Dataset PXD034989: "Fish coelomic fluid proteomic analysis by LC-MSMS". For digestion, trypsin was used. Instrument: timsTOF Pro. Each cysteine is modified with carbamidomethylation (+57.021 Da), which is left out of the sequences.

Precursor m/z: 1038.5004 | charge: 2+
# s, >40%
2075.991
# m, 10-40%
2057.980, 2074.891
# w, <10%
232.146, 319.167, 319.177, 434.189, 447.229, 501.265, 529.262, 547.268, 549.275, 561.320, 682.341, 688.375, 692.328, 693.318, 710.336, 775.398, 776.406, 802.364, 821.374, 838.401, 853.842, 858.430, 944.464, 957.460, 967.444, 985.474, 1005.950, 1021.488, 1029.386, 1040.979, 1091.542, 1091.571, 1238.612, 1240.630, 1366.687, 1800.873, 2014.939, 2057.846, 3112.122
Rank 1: TSSSALYQFNTTSQIQSGR
Probability correct: 99%
Not ruled out: none
Modified residues: none | Elemental formula: C87H138N26O33 | Calculated mass: 2074.9920 Da | Precursor error: -2.8 ppm | Backbone bonds with an ion: 11 of 18 | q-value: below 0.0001 | Measured neutral mass: 2074.986 Da | Order taken from the database: T1-S2, S4-A5, N10-T12, Q14-I15, S17-R19
Assignments: y3 (319.177), y4 (447.229), y6 (688.375), y7 (775.398), y10 (1091.542), y11 (1238.612), y12 (1366.687), y16 (1800.873), y17^2+ (944.464), b5 (434.189), b6 (547.268), b7 (710.336), b8 (838.401), b9 (985.474), y8-H2O (858.430), b6-H2O (529.262), b7-H2O (692.328), b8-NH3 (821.374), b9-H2O (967.444), a7 (682.341), p (2075.991)